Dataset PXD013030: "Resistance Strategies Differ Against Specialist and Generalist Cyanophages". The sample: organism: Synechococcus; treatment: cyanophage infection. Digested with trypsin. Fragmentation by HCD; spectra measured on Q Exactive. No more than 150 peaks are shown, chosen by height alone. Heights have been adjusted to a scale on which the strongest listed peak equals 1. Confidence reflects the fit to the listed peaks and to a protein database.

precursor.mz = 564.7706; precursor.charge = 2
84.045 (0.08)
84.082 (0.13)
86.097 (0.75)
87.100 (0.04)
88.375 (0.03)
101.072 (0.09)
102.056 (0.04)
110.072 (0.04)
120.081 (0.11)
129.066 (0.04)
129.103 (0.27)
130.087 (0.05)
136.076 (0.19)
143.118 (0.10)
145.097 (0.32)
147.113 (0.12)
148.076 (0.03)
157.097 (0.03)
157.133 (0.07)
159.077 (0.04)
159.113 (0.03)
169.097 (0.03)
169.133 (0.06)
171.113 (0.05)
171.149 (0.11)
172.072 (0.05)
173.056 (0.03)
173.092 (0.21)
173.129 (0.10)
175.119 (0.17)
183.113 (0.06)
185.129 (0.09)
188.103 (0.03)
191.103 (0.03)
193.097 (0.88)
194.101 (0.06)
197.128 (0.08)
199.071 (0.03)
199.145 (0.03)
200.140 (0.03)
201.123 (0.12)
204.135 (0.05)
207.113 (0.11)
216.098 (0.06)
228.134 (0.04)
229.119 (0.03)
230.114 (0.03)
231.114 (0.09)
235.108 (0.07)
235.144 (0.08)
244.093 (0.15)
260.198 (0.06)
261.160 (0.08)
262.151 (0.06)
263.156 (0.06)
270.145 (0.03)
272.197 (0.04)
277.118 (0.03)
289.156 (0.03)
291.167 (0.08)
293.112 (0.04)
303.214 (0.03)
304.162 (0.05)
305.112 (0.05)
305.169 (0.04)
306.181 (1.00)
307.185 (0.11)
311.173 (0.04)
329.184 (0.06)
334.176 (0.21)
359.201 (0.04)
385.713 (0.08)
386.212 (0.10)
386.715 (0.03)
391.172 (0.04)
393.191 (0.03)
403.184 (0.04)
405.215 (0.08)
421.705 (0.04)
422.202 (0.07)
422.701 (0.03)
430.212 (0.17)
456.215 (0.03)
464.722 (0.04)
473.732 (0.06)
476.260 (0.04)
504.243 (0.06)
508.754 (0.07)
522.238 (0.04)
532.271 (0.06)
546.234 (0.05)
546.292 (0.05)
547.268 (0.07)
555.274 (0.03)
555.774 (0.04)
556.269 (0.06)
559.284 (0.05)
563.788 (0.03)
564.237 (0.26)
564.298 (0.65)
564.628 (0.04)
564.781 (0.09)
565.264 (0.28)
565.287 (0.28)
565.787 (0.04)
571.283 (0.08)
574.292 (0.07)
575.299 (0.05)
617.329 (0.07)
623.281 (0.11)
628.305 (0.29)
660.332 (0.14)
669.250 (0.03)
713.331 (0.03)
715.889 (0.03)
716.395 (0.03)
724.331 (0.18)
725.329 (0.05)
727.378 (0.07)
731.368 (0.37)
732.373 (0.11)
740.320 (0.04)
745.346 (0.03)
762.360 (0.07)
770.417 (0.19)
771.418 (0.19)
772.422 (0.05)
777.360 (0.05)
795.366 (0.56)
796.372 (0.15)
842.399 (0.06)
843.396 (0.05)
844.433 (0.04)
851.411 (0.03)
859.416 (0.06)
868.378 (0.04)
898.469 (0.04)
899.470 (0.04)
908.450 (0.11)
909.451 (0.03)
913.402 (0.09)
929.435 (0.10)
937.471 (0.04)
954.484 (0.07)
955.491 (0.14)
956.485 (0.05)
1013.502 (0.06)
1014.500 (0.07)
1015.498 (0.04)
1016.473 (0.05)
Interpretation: (cam)-YLATTEAM(ox)R [moderate]
Precursor neutral mass: 1127.527 Da
Ions assigned:
* 175.119 = y1
* 393.191 = y3
* 522.238 = y4
* 623.281 = y5
* 724.331 = y6
* 795.366 = y7
* 908.450 = y8
* 334.176 = b2
* 405.215 = b3
* 559.284 = y5-CH4SO
* 660.332 = y6-CH4SO
* 731.368 = y7-CH4SO
* 777.360 = y7-H2O
* 193.097 = a1
* 306.181 = a2
* 403.184 = int. ATTE
* 84.045 = immonium E-H2O
* 86.097 = immonium L/I
* 102.056 = immonium E
* 136.076 = immonium Y
* 87.100 = immonium L/I 13C
* 194.101 = a1 13C
* 307.185 = a2 13C
* 725.329 = y6 13C
* 732.373 = y7-CH4SO 13C
* 796.372 = y7 13C
* 909.451 = y8 13C